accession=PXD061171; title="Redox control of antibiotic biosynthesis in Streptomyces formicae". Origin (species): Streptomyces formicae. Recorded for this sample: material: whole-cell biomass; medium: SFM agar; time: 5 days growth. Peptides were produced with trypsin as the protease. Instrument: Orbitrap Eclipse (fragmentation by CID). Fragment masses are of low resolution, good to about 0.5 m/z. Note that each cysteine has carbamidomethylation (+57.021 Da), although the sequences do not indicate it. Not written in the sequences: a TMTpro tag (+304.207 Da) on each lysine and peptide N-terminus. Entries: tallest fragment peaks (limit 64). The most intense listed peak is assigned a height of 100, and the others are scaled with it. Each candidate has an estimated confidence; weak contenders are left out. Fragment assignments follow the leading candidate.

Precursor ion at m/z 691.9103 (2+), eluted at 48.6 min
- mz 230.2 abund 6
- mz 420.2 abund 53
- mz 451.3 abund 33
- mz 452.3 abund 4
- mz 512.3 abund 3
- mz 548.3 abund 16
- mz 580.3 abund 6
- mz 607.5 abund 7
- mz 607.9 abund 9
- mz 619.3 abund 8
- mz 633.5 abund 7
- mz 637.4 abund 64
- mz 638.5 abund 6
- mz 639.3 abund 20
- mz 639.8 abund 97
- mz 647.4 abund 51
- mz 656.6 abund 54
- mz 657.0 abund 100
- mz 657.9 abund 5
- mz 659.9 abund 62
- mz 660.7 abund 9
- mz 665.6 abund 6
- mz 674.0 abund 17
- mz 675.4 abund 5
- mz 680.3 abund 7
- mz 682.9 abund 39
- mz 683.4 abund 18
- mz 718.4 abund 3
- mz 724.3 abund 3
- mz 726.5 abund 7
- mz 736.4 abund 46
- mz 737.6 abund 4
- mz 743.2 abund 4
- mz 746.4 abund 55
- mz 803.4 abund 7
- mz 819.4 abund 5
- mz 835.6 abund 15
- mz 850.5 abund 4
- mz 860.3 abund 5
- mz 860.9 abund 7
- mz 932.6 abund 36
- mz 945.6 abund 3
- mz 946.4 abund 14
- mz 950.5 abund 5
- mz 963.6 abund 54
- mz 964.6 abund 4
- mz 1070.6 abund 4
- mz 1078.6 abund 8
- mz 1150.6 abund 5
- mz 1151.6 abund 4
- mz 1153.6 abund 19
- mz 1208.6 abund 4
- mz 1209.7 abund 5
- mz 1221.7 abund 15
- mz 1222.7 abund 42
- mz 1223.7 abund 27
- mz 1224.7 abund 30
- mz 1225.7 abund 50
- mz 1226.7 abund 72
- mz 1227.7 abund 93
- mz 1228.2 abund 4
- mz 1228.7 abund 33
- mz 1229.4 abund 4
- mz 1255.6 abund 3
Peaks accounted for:
| m/z | ion |
|---|---|
| 420.2 | b1 |
| 451.3 | y1 |
| 452.3 | y1 iso1 |
| 548.3 | b2 |
| 580.3 | y2 |
| 637.4 | y3 |
| 638.5 | y3 iso1 |
| 647.4 | b3 |
| 682.9 | parent-H2O^2 |
| 736.4 | y4 |
| 737.6 | y4 iso1 |
| 746.4 | b4 |
| 803.4 | b5 |
| 835.6 | y5 |
| 932.6 | b6 |
| 945.6 | y6-H2O |
| 946.4 | y6-NH3 |
| 963.6 | y6 |
| 964.6 | y6 iso1 |
Suggested sequence: DQVVGEK
Assignment confidence: 99%
Other contenders: none
Modifications: only the fixed ones
Molecular formula: C48[13C]14H105N11[15N]4O19
Monoisotopic mass: 1381.8062 Da
Precursor mass error: -0.1 ppm
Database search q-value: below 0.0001
Precursor neutral mass: 1381.806 Da
Order not shown by the fragments: none